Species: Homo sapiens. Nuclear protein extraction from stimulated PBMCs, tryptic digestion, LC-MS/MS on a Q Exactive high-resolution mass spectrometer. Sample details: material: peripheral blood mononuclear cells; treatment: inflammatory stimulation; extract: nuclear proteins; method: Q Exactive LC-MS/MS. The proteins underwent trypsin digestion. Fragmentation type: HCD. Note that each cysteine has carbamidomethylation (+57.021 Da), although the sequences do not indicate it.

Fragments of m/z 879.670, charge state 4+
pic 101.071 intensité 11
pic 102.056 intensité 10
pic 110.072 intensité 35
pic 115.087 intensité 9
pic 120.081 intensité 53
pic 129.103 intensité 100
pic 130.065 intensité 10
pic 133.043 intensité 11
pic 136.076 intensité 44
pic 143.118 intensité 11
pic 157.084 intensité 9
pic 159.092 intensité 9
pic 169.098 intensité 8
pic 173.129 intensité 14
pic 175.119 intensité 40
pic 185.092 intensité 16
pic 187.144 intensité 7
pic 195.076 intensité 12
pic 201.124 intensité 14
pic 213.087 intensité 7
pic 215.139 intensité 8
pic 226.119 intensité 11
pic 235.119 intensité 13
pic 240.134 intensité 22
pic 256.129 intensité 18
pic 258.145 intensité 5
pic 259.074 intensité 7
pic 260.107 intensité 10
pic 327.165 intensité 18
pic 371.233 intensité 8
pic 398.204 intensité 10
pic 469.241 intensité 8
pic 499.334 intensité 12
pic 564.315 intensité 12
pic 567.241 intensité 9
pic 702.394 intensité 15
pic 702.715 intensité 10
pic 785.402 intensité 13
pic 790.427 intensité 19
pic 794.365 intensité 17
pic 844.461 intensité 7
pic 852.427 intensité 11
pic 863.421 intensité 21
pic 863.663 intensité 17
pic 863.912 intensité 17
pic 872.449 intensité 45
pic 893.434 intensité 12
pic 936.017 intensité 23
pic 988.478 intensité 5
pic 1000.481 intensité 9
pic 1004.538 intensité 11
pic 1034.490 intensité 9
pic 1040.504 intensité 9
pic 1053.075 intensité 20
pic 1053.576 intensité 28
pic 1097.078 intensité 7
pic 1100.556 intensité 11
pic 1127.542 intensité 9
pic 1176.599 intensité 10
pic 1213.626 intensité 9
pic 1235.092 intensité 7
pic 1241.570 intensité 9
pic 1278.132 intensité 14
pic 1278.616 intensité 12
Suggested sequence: QMEKDETVSDCSPHIANIGRLVEDMENKIR selected as M+1 (confidence 0.35) / QMEKDETVSDCSPHIAN[+0.9840]IGRLVEDMENKIR (confidence 0.35) / Q[+0.9840]MEKDETVSDCSPHIANIGRLVEDMENKIR (confidence 0.15)
From protein: F-actin-capping protein subunit beta (CAPZB, P47756)
Residues: 196-225
Organism: Homo sapiens
Peak identities (best match):
- y1+, 175.119
- y6+, 790.427
- y8+, 1034.490
- y16++, 936.017
- y17++, 1004.538
- y18++, 1053.075
- y18+++, 702.394
- y20++, 1176.599
- b2+, 260.107
- a1+, 101.071
- imm(E), 102.056
- imm(H), 110.072
- imm(C(cam)), 133.043
- y18++ iso1, 1053.576